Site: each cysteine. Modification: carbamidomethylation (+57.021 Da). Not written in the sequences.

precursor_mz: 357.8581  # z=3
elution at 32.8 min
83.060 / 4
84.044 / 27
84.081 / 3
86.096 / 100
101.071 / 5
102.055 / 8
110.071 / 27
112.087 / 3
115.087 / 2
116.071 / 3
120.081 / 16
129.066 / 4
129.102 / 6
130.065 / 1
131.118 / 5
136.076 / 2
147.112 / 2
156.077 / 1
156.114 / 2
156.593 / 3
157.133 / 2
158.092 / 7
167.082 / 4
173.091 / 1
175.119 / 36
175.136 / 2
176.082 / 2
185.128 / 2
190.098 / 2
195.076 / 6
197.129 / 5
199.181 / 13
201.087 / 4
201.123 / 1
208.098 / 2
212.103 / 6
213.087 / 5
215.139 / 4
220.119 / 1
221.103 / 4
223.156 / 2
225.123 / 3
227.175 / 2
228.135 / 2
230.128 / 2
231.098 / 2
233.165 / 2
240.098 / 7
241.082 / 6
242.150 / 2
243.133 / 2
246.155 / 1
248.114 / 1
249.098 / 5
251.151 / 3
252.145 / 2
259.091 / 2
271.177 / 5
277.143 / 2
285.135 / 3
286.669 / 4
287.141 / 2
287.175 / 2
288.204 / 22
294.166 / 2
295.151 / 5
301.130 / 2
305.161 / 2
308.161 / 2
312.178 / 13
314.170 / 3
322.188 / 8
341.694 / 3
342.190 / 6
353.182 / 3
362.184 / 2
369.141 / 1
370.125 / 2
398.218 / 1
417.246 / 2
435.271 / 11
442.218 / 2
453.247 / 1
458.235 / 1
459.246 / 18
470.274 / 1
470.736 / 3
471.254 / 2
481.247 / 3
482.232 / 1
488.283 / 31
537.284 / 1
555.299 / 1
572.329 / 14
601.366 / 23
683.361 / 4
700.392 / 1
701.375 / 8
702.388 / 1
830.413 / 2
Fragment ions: 84.044 (E-H2O immonium), 86.096 (L/I immonium), 101.071 (Q immonium), 102.055 (E immonium), 110.071 (H immonium), 112.087 (R-NH3 immonium), 120.081 (F immonium), 156.593 (y2++), 158.092 (y1-NH3+), 175.119 (y1+), 215.139 (internal-EL-CO), 225.123 (b2-NH3+), 230.128 (y3++), 231.098 (internal-EE-CO), 241.082 (internal-EE-H2O), 242.150 (b2+), 243.133 (internal-EL), 259.091 (internal-EE), 285.135 (internal-FH), 286.669 (y4++), 294.166 (y2-H2O+), 295.151 (y2-NH3+), 312.178 (y2+), 353.182 (b3-H2O+), 398.218 (internal-LFH), 442.218 (y3-NH3+), 459.246 (y3+), 470.736 (y7-H2O++), 555.299 (y4-NH3+), 572.329 (y4+), 683.361 (y5-H2O+), 701.375 (y5+), 830.413 (y6+)
Sequence: LQEELFHR
Confidence: 99%
Modified residues: none | Elemental formula: C48H74N14O14 | Calculated mass: 1070.5509 Da | Mass error: +1.5 ppm | Bonds covered: 6 of 7 | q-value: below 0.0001 | Protein: Inner membrane complex protein IMC2A (IMC2A, S8G6H2) | Protein positions: 269-276 | Species: Toxoplasma gondii | Observed mass: 1070.552 Da | Order not shown by the fragments: L1-Q2

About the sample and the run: Biological source: Toxoplasma gondii ME49. Conditions of this sample: strain: ME49; extract: in-gel tryptic digest. Protein cleavage by trypsin. Instrument for these spectra: Orbitrap Eclipse.